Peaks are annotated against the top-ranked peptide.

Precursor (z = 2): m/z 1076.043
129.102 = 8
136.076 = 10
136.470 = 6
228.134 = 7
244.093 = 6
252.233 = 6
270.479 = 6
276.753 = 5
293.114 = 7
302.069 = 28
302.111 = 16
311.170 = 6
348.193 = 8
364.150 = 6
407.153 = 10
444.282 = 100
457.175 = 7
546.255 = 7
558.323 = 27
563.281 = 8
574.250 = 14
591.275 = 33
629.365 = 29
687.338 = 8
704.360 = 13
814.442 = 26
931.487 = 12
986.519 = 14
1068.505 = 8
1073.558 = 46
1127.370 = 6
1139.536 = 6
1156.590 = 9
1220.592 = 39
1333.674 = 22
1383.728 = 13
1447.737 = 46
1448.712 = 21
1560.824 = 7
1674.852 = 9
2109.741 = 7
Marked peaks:
y4 444.282
y5 558.323
y6 629.365
y8 814.442
y10 986.519
y11 1073.558
y12 1220.592
y13 1333.674
y14 1447.737
y15 1560.824
y16 1674.852
b3 348.193
b5 591.275
b6 704.360
b8 931.487
y1-H2O 129.102
y12-CH4SO 1156.590
y14-CH4SO 1383.728
b5-NH3 574.250
b6-NH3 687.338
a5 563.281
int. NI 228.134
int. EN 244.093
int. YE 293.114
int. AYE 364.150
int. YEN 407.153
immonium Y 136.076
Call: IAYENINLM(+15.99)STAGQANPSLK (0.99)
PTMs: oxidation on M9 | Elemental formula: C92H151N25O32S | Calculated monoisotopic mass: 2150.0678 Da | Explained intensity: 80% | Backbone bonds with an ion: 12 of 19 | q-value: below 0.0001 | Source protein: Protein tyrosine phosphatase (BSQ49_00540, A0A3S6QLX3) | Residues: 78-97 | Order not shown by the fragments: I1-Y3, T11-A12, G13-Q14, P17-K20

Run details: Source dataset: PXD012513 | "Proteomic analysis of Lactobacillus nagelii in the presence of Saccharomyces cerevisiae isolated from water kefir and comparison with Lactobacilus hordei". Recorded for this sample: organism: Liquorilactobacillus hordei; strain: TMW 1.1822; material: whole culture cells; treatment: none (single culture); time: 10 hour; medium: water kefir medium. Protein cleavage by trypsin. These are HCD spectra acquired on Q Exactive HF.